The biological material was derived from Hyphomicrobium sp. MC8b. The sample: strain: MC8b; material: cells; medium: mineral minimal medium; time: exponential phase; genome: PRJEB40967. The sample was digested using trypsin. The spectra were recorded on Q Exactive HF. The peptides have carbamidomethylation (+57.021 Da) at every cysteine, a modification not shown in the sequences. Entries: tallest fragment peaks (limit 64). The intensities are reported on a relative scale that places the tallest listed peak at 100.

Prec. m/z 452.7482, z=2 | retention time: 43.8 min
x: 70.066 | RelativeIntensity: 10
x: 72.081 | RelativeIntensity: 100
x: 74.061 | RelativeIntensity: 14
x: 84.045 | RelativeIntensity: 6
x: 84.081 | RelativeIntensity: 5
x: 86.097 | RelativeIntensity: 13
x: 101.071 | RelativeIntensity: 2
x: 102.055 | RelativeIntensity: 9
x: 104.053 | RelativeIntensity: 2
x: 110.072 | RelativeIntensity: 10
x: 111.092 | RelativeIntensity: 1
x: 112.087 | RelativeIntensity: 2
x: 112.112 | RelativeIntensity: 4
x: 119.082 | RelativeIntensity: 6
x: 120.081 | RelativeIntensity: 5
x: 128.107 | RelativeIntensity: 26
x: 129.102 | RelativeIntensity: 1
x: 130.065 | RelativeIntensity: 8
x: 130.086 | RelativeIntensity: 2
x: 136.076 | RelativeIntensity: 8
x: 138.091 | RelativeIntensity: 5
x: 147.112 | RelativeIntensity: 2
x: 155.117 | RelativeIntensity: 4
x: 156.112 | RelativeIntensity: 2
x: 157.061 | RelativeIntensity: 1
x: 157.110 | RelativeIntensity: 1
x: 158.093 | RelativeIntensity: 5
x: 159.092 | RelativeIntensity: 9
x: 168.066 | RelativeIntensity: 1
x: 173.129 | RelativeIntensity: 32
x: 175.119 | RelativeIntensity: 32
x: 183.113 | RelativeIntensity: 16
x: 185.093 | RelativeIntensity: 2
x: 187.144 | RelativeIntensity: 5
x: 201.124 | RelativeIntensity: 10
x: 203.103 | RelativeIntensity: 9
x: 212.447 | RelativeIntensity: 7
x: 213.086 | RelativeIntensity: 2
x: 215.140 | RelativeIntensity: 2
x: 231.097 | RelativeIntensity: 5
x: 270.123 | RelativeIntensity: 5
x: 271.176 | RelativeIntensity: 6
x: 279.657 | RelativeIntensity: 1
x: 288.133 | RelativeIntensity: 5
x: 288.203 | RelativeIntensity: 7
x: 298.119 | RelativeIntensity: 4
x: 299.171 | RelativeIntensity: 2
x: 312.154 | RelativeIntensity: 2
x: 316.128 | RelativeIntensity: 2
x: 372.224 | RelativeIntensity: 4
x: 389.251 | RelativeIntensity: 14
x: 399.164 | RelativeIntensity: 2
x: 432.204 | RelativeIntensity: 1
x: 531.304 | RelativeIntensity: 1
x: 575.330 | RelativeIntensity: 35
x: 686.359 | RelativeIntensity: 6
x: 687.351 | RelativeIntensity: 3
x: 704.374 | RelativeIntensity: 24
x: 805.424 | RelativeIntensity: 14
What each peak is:
175.119 y1
288.203 y2
389.251 y3
575.330 y4
704.374 y5
805.424 y6
201.124 b2
157.110 y1-H2O
158.093 y1-NH3
271.176 y2-NH3
372.224 y3-NH3
279.657 y4-NH3++
686.359 y5-H2O
687.351 y5-NH3
183.113 b2-H2O
312.154 b3-H2O
173.129 a2
187.144 internal TL-CO
203.103 internal TE-CO
213.086 internal TE-H2O
215.140 internal TL
231.097 internal TE
270.123 internal WT-H2O
288.133 internal WT
298.119 internal EW-H2O
316.128 internal EW
72.081 Imm-V
74.061 Imm-T
84.045 Imm-E-H2O
86.097 Imm-L/I
102.055 Imm-E
112.087 Imm-R-NH3
159.092 Imm-W
ID: VTEWTLR
Conf.: very high
Mods: none; Molecular formula: C41H65N11O12; Monoisotopic mass: 903.4814 Da; Precursor error: +0.5 ppm; Intensity explained: 77%; Measured neutral mass: 903.482 Da